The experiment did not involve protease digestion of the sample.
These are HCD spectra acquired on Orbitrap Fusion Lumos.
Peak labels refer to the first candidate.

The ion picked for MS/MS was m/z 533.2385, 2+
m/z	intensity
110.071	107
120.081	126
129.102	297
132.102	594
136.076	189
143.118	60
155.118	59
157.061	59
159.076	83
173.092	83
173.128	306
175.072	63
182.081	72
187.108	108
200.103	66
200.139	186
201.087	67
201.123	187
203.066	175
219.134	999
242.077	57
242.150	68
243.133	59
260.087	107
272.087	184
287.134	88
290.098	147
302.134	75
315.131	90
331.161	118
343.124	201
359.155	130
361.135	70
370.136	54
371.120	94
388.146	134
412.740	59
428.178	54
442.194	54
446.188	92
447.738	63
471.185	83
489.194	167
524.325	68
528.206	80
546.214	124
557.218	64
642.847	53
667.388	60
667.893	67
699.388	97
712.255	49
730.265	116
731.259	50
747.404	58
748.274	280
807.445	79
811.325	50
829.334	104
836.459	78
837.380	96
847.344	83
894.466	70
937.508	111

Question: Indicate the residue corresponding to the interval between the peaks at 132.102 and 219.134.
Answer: The observed gap, 87.032, agrees with the residue mass of serine (S), 87.032.

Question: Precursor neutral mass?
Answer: Evaluating 2 × (m/z − 1.00728) gives 1064.462 Da.

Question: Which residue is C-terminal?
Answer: Residue: leucine or isoleucine (L/I).

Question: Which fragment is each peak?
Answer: 132.102 is y1; 219.134 is y2; 203.066 is b2; 290.098 is b3; 361.135 is b4; 489.194 is b5; 546.214 is b6; 748.274 is b8; 847.344 is b9; 201.123 is y2-H2O; 272.087 is b3-H2O; 343.124 is b4-H2O; 471.185 is b5-H2O; 528.206 is b6-H2O; 730.265 is b8-H2O; 829.334 is b9-H2O; 175.072 is a2; 159.076 is internal SA; 187.108 is internal VS; 200.103 is internal AQ; 242.077 is internal GSD-H2O; 260.087 is internal GSD; 287.134 is internal SAQ; 302.134 is internal SDV; 359.155 is internal GSDV; 388.146 is internal QGSD

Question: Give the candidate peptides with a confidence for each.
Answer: SDSAQGSDVSL
Conf.: secure, 99%
Runners-up: nothing close

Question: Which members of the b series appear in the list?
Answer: b2, b3, b4, b5, b6, b8 and b9.

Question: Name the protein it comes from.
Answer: HLA class I histocompatibility antigen, A alpha chain (HLA-A, P04439), residues 350 to 360 (shared; other genes: 1).

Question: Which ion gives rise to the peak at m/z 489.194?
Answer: The annotation at m/z 489.194 is b5, which stands for the first 5 residues (SDSAQ), charge 1+.